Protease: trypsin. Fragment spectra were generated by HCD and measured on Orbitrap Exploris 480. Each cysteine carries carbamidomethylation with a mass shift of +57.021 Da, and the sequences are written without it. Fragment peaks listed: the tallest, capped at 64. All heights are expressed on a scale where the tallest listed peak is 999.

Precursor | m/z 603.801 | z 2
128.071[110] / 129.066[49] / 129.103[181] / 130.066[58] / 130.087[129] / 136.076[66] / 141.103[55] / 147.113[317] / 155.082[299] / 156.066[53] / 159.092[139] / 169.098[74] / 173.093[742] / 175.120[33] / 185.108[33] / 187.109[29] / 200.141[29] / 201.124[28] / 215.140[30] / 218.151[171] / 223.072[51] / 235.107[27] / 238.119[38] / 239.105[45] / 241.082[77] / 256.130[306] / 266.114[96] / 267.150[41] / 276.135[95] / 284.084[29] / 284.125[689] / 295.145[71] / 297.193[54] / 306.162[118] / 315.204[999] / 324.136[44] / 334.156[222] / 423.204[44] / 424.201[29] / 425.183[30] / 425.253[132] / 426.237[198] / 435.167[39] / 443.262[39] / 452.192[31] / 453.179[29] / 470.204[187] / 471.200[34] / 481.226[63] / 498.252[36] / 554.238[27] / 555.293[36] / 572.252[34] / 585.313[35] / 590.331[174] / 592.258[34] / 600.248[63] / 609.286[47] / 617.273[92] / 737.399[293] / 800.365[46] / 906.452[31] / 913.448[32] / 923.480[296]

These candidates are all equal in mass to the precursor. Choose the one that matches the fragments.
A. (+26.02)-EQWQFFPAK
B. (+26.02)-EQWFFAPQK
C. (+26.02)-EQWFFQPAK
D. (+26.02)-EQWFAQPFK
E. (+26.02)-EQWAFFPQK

Answer: C ((+26.02)-EQWFFQPAK). Matching the b and y ions to the spectrum gives 8 for A, 9 for B, 11 for C, 8 for D and 6 for E.

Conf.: high, 90%
Annotation:
  315.204 y3
  284.125 b2
  147.113 y1
  256.130 a2
  923.480 y7
  737.399 y6
  334.156 int(WF)
  426.237 y4-NH3
  470.204 b3
  129.103 y1-H2O
  590.331 y5
  218.151 y2
  159.092 Imm-W
  425.253 y4-H2O
  130.087 y1-NH3
  306.162 int(WF-CO)
  128.071 a1
  266.114 b2-H2O
  276.135 int(FQ)
  617.273 b4
  169.098 int(PA)
  295.145 int(FF)
  481.226 int(WFF)
  600.248 b4-NH3
  141.103 int(PA-CO)
  297.193 y3-H2O
  156.066 b1
  609.286 int(QWFF)
  423.204 int(FFQ)
  267.150 int(FF-CO)
  443.262 y4
  906.452 y7-NH3
  452.192 b3-H2O
  453.179 b3-NH3
  200.141 y2-H2O
  201.124 y2-NH3